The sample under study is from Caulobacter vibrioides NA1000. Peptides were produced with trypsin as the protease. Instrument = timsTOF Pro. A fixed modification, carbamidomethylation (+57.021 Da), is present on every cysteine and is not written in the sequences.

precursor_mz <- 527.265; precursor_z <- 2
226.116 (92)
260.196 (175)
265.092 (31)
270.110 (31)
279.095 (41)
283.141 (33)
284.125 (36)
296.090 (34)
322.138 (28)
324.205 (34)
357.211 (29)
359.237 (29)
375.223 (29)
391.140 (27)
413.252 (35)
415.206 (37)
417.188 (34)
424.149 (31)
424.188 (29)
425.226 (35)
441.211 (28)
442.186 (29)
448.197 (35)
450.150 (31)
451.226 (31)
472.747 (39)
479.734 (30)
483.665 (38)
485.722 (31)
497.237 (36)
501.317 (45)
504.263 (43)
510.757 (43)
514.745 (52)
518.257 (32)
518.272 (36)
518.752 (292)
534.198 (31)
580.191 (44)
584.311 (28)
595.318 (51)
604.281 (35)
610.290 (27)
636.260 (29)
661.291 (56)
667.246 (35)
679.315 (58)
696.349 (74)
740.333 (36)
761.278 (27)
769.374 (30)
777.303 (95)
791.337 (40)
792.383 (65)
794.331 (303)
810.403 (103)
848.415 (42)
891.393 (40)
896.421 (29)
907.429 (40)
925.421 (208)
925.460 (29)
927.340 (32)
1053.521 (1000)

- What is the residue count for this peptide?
  Number of residues: 9.

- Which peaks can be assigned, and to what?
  {"y2": 260.196, "y3": 375.223, "y5": 595.318, "y6": 696.349, "y7": 810.403, "y8": 925.421, "b6": 679.315, "b7": 794.331, "b8": 907.429, "y3-H2O": 357.211, "y7-H2O": 792.383, "b2-H2O": 226.116, "b4-H2O": 441.211, "b4-NH3": 442.186, "b6-H2O": 661.291, "b7-NH3": 777.303, "precursor-H2O++": 518.257, "precursor-NH3++": 518.752, "precursor": 1053.521, "int(TGY)": 322.138}

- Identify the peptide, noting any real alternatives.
  KDNTGYDLK
Conf.: secure

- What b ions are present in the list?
  b6, b7 and b8.

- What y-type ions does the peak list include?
  y2, y3, y5, y6, y7 and y8.

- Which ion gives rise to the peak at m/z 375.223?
  The ion y3 gives the peak at m/z 375.223; it corresponds to the last 3 residues (DLK), charge 1+.

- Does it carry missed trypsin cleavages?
  1, C-terminal to K1.